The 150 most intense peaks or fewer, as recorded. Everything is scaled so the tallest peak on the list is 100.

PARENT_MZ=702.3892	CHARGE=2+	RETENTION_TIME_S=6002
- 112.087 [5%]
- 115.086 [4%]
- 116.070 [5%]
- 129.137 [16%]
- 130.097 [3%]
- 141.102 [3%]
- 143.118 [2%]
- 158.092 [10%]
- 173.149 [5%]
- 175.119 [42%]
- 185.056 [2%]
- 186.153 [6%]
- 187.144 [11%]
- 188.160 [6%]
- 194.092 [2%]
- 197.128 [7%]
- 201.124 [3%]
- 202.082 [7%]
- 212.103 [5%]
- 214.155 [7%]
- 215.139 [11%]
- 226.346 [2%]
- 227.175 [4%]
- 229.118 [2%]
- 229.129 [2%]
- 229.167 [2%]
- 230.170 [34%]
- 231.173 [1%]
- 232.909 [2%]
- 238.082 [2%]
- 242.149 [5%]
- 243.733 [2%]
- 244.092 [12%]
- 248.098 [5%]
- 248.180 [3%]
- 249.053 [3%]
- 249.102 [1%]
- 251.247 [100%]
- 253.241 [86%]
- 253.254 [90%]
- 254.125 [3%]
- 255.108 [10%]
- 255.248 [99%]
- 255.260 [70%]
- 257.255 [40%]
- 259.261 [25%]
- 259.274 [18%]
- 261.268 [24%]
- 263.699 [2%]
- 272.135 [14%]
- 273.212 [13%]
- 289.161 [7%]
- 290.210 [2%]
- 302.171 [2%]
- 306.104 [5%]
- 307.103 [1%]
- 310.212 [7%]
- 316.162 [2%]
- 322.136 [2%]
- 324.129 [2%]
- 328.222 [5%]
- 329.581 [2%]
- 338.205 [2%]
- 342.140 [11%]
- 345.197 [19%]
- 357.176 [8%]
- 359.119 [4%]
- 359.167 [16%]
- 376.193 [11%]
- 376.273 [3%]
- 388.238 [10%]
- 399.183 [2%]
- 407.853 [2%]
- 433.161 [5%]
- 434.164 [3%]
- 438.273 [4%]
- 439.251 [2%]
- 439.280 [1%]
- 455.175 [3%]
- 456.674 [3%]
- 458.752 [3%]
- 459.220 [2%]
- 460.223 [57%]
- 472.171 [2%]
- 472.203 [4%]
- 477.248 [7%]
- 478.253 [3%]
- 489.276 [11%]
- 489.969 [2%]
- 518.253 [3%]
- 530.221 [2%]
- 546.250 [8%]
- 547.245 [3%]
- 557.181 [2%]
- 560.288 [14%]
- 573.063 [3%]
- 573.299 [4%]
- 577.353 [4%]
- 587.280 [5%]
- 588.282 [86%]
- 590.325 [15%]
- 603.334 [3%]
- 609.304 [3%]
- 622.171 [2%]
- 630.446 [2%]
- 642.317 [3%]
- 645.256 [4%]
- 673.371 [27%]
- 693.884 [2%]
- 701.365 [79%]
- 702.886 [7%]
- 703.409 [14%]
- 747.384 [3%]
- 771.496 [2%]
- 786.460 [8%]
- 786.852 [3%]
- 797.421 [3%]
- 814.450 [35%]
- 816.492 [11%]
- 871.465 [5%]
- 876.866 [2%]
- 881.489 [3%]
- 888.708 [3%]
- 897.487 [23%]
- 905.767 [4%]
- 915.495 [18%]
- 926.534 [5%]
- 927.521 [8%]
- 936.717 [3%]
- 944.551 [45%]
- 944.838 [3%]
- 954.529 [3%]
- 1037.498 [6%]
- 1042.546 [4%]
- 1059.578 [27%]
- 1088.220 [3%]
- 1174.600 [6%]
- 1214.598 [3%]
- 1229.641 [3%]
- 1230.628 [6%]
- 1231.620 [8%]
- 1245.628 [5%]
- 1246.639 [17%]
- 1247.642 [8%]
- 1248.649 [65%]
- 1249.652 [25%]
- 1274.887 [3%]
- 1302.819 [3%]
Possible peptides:
#1 (+229.16)-DDQLITISNR	99%
Precursor error: +1.4 ppm; Intensity explained: 32%; Bond coverage: 8 of 9; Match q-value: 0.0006; Protein: Obscurin-RhoGEF (MGAL_10B050380, A0A8B6D3Z8); Protein's organism: Mytilus galloprovincialis; Stretches of unproven order: none
Matched peaks: 112.087 (imm. R-NH3), 129.137 (tag reporter), 158.092 (y1-NH3), 175.119 (y1), 230.170 (whole tag), 231.173 (whole tag+i), 272.135 (y2-NH3), 289.161 (y2), 302.171 (internal TIS), 310.212 (internal LIT-H2O), 328.222 (internal LIT), 345.197 (b1), 357.176 (internal DQL), 359.167 (y3-NH3), 376.193 (y3), 460.223 (b2), 489.276 (y4), 560.288 (a3), 573.299 (y5-NH3), 588.282 (b3), 590.325 (y5), 797.421 (b5-NH3), 814.450 (b5), 816.492 (y7), 897.487 (b6-H2O), 915.495 (b6), 926.534 (y8-H2O), 927.521 (y8-NH3), 944.551 (y8), 1042.546 (y9-NH3), 1059.578 (y9)

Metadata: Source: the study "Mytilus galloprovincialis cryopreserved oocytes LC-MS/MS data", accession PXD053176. Organism(s): Mytilus galloprovincialis. Sample conditions: material: oocytes; multiplexed conditions: seawater control, DMSO 1.5 M, ethylene glycol 1.5 M, each cryoprotectant with flash freezing or monitored slow freezing; fraction: 2. The proteins underwent trypsin digestion. Run on LTQ Orbitrap Elite.